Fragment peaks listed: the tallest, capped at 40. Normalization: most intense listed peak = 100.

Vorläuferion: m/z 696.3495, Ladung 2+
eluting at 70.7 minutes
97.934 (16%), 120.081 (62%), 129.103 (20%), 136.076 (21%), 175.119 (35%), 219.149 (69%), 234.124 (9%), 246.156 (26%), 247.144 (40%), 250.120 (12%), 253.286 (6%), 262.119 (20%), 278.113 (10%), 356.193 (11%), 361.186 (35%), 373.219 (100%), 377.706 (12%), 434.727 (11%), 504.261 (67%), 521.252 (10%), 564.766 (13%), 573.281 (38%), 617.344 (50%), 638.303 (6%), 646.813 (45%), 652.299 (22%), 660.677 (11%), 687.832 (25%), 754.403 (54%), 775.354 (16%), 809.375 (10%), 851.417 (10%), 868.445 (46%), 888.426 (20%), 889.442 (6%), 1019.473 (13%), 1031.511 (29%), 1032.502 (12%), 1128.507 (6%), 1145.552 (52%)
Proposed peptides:
* VFNYNHLMPTR	near certain
Chemical formula: C63H94N18O16S
Precursor error: +2.1 ppm
Explained intensity: 86%
From protein: 60S ribosomal protein L27 (NEMVEDRAFT_v1g234712, A7S072)
Peak assignments:
175.119: y1 +R
373.219: y3 +PT
504.261: y4 +M
617.344: y5 +L
754.403: y6 +H
377.706: y6²⁺
868.445: y7 +N
434.727: y7²⁺
1031.511: y8 +Y
1145.552: y9 +N
573.281: y9²⁺
646.813: y10²⁺ +F
247.144: b2 +VF
361.186: b3 +N
775.354: b6 +YNH
888.426: b7 +L
1019.473: b8 +M
356.193: y3-NH3
851.417: y7-NH3
564.766: y9-NH3²⁺
219.149: a2
687.832: prec-NH3²⁺
234.124: int. FN-CO
250.120: int. NY-CO
262.119: int. FN
278.113: int. NY
120.081: imm. F
136.076: imm. Y

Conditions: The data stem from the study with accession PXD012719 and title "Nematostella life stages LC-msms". Sample: Nematostella vectensis. The protease used was trypsin. Instrument and fragmentation method: Q Exactive, HCD.